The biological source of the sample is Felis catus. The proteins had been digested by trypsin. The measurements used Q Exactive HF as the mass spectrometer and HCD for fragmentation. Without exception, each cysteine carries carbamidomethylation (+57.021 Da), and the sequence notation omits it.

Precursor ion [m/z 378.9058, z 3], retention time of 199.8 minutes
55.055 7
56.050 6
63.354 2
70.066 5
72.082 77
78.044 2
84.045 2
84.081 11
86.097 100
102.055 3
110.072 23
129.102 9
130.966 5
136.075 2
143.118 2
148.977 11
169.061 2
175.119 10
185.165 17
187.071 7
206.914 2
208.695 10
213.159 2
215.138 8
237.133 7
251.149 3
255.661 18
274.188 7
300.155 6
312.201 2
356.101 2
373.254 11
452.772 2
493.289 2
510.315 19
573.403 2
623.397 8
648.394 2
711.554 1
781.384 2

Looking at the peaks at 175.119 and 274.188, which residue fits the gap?
The residue mass of valine (V) is 99.068, which matches the gap of 99.069.

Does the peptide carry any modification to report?
None.

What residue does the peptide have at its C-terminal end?
R, arginine.

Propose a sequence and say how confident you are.
VLEGLLHVVR
Reliability: 0.99
Lower-ranked matches: none found

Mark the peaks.
y1	175.119
y2	274.188
y3	373.254
y4	510.315
y4++	255.661
y5	623.397
y5++	312.201
b2	213.159
y4-NH3	493.289
y8-H2O++	452.772
a2	185.165
internal-EG-H2O	169.061
internal-EG	187.071
internal-HV	237.133
internal-LH	251.149
internal-LEG	300.155
imm. V	72.082
imm. E-H2O	84.045
imm. L/I	86.097
imm. E	102.055
imm. H	110.072

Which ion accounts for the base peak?
The ion imm. L/I accounts for m/z 86.097: the immonium ion of leucine or isoleucine.

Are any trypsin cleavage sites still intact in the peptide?
Missed sites: 0.

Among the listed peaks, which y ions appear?
y1, y2, y3, y4 and y5.